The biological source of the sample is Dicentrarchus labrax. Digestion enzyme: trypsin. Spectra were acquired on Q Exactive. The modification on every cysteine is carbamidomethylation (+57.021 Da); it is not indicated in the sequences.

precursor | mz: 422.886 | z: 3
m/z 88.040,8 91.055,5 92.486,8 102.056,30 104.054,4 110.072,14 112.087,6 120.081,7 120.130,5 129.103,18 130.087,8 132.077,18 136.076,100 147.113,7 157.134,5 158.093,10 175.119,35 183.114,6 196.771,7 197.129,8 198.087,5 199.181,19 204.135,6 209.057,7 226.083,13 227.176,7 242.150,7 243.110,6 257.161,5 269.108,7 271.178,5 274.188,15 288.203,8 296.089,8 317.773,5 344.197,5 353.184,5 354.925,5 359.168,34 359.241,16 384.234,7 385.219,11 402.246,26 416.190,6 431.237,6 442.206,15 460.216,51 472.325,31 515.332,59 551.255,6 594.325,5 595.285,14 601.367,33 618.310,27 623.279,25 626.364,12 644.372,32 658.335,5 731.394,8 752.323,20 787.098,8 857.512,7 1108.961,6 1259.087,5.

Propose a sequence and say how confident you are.
#1 RSDTYELQVR	0.99

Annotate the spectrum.
88.04 immonium D, 102.06 immonium E, 112.09 immonium R-NH3, 136.08 immonium Y, 158.09 y1-NH3, 175.12 y1, 242.15 internal LQ, 257.16 y2-NH3, 274.19 y2, 359.17 b3, 384.23 y3-H2O, 385.22 y3-NH3, 402.25 y3, 442.21 b4-H2O, 460.22 b4, 515.33 y4, 595.29 a5, 623.28 b5, 626.36 y5-H2O, 644.37 y5, 752.32 b6